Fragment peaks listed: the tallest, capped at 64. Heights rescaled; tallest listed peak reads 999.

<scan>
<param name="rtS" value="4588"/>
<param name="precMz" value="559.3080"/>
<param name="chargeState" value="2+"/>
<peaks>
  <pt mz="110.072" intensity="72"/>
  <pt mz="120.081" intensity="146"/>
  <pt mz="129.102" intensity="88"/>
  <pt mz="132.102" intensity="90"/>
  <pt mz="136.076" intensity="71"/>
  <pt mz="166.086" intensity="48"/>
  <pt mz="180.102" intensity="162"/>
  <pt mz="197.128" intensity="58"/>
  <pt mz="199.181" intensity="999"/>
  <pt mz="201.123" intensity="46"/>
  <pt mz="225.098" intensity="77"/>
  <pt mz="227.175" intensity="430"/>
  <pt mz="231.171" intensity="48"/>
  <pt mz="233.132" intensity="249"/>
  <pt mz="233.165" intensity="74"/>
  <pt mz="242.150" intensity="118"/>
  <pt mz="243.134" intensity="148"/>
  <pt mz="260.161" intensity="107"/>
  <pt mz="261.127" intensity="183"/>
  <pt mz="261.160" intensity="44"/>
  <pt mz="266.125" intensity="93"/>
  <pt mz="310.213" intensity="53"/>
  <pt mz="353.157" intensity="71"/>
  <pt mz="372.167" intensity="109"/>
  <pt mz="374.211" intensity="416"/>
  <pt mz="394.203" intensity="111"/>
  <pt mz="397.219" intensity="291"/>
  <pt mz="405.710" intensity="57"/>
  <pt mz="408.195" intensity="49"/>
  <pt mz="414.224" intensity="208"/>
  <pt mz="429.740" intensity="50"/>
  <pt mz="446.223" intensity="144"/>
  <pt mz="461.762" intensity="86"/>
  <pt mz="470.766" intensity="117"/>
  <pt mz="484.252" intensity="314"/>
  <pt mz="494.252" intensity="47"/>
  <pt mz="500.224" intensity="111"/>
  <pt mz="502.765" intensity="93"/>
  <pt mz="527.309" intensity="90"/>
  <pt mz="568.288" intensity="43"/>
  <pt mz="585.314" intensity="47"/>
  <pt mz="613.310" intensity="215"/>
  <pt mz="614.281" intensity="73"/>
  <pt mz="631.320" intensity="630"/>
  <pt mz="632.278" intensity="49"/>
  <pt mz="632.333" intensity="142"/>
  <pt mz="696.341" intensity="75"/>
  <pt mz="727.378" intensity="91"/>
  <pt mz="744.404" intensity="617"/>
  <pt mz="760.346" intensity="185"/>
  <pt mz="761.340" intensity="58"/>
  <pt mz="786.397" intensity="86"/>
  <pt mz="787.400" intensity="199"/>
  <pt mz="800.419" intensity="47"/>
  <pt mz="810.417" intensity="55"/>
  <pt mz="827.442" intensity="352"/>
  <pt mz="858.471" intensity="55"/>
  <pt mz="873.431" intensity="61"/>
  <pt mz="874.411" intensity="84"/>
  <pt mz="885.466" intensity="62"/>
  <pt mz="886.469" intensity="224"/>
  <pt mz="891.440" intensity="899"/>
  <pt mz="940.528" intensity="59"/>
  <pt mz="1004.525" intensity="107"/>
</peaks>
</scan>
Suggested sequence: ILM(ox)IFSHQI
Probability: 0.65
Lower-ranked matches: LLM(ox)IFSHQL, probability 0.35
Precursor neutral mass: 1116.601 Da
Ions assigned (first sequence): imm. H = 110.07; imm. F = 120.08; y1 = 132.10; a2 = 199.18; internal-SH = 225.10; b2 = 227.18; internal-LM(ox)-CO = 233.13; internal-IF-CO = 233.17; y2-H2O = 242.15; y2-NH3 = 243.13; y2 = 260.16; internal-LM(ox) = 261.13; internal-IF = 261.16; internal-HQ = 266.13; b3-CH4SO = 310.21; internal-SHQ = 353.16; internal-FSH = 372.17; b3 = 374.21; y3 = 397.22; internal-M(ox)IF = 408.20; y7-CH4SO^2 = 414.22; y7^2 = 446.22; y8-CH4SO^2 = 470.77; y4 = 484.25; y8-NH3^2 = 494.25; internal-FSHQ = 500.22; y8^2 = 502.77; precursor-CH4SO^2 = 527.31; y5-H2O = 613.31; y5 = 631.32; y6-NH3 = 727.38; y6 = 744.40; y7-CH4SO = 827.44; y7-H2O = 873.43; y7-NH3 = 874.41; y7 = 891.44; y8-CH4SO = 940.53; y8 = 1004.53

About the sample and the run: Organism(s): Homo sapiens. Sample conditions: extract: HLA-I bound peptides (immunoprecipitation). The spectra come from peptides that were not subjected to protease digestion. Mass spectrometer: Orbitrap Fusion Lumos. Fragmentation method: HCD.